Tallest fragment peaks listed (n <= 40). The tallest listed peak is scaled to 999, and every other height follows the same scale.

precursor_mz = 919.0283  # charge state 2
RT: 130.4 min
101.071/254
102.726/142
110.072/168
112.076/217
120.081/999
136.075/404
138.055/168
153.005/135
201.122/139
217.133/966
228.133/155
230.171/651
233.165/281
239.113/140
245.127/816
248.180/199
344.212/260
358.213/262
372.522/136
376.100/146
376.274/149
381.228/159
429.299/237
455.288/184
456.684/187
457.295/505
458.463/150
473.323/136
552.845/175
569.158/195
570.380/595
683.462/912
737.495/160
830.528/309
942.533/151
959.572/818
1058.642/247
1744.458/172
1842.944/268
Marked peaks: F immonium at 120.081; int PF-CO at 217.133; b4 at 683.462; b6 at 959.572; int PF at 245.127; intact tag at 230.171; b3 at 570.380; b2 at 457.295; b5 at 830.528; int PFL at 358.213; b1 at 344.212; Q immonium at 101.071; b7 at 1058.642; a2 at 429.299; int VQ at 228.133
Best match: [TMT6plex]-NLLLFEVQQPFLF
Match confidence: very strong, 99%
PTMs: a TMT 6/10/11-plex tag on the N-terminus
Molecular formula: C88[13C]4H138N17[15N]O21
Explained intensity: 65%
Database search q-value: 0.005
Residues whose order the peaks leave open: Q8-F13

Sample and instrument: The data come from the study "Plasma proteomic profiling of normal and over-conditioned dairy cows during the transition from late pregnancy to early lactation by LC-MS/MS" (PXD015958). Sample species: Bos taurus. Conditions of this sample: strain: Holstein; material: blood plasma. Enzyme used for proteolysis: trypsin. The instrument used was Q Exactive Plus.